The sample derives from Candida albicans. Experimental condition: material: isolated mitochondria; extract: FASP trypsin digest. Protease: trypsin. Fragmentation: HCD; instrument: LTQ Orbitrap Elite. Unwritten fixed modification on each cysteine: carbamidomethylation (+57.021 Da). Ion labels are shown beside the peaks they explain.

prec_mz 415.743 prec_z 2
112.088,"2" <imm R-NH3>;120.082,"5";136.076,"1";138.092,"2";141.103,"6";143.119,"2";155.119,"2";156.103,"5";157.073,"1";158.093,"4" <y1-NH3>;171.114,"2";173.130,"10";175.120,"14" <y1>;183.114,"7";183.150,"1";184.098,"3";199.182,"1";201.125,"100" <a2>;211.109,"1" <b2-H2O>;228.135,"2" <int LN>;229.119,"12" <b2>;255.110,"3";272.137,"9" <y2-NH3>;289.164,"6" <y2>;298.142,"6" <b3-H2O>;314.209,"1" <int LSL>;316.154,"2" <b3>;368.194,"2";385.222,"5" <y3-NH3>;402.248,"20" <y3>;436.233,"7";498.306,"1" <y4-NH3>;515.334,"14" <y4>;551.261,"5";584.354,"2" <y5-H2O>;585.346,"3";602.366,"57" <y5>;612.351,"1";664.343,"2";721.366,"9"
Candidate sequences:
#1 DLSLLNR (secure)
PTMs: none
Elemental formula: C35H63N11O12
Monoisotopic mass: 829.4658 Da
Intensity explained: 76%
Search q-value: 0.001
Protein match: Mitochondrial import inner membrane translocase subunit TIM50 (TIM50, Q59W44)
Precursor neutral mass: 829.471 Da
Residues whose order the peaks leave open: D1-L2